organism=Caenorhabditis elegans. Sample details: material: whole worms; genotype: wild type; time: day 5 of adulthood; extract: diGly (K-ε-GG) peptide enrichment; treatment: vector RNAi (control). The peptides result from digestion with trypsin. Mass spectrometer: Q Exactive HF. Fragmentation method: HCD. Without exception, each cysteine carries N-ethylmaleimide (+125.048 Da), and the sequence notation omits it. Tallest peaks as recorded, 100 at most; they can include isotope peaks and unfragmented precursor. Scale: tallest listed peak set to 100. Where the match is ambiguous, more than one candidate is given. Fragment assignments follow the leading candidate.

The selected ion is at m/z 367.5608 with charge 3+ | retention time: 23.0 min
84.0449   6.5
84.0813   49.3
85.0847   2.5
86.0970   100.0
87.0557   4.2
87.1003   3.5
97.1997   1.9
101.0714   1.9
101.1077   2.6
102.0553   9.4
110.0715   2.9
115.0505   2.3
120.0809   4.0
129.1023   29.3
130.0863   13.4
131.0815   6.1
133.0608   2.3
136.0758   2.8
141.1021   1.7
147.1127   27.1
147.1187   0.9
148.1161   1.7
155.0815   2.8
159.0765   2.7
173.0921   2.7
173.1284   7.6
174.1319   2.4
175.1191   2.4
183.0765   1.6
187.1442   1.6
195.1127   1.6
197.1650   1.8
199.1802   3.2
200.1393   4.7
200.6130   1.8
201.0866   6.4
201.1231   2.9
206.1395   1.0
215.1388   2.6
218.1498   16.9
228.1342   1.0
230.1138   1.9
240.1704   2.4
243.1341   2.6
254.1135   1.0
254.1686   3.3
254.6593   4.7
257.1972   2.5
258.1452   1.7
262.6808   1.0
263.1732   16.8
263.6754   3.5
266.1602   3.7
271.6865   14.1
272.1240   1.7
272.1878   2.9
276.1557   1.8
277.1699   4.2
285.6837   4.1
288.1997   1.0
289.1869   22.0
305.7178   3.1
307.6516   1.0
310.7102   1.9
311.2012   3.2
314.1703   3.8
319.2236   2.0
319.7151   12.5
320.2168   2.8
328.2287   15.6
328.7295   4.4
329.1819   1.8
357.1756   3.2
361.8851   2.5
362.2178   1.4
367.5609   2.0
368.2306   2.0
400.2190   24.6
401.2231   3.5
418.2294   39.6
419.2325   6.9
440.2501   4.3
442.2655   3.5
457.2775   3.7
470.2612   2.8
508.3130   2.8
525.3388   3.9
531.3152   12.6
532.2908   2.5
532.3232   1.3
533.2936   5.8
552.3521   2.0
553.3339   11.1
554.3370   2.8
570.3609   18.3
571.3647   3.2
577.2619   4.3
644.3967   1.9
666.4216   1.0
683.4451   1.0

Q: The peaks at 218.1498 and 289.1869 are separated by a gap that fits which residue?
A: The spacing comes out at 71.0371. That corresponds to alanine (A), residue mass 71.0371.

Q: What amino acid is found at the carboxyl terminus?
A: Lysine, i.e. K.

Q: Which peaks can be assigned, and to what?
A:
147.1127 → y1 +K
218.1498 → y2 +A
289.1869 → y3 +A
418.2294 → y4 +E
531.3152 → y5 +I
266.1602 → y5^2
644.3967 → y6 +L
257.1972 → b2 +KK
129.1023 → b2^2
457.2775 → b4 +AE
570.3609 → b5 +L
285.6837 → b5^2
683.4451 → b6 +I
442.2655 → b8^2 +EA
130.0863 → y1-NH3
200.1393 → y2-H2O
201.1231 → y2-NH3
400.2190 → y4-H2O
200.6130 → y4-H2O^2
240.1704 → b2-NH3
440.2501 → b4-NH3
552.3521 → b5-H2O
553.3339 → b5-NH3
277.1699 → b5-NH3^2
666.4216 → b6-NH3
101.1077 → a1
361.8851 → p-NH3^3
367.5609 → p^3
173.0921 → internal AE-CO
183.0765 → internal AE-H2O
201.0866 → internal AE
215.1388 → internal EL-CO
243.1341 → internal EL
254.1135 → internal EAA-H2O
272.1240 → internal EAA
314.1703 → internal AEL
329.1819 → internal KAE
84.0449 → E-H2O immonium
84.0813 → K-NH3 immonium
86.0970 → L/I immonium
102.0553 → E immonium
85.0847 → K-NH3 immonium M+1
87.1003 → L/I immonium M+1
148.1161 → y1 M+1
362.2178 → p-NH3^3 M+1
401.2231 → y4-H2O M+1
419.2325 → y4 M+1
532.3232 → y5 M+1
554.3370 → b5-NH3 M+1
571.3647 → b5 M+1

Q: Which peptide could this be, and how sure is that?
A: KKAELIEAAK
How sure: confident, 99%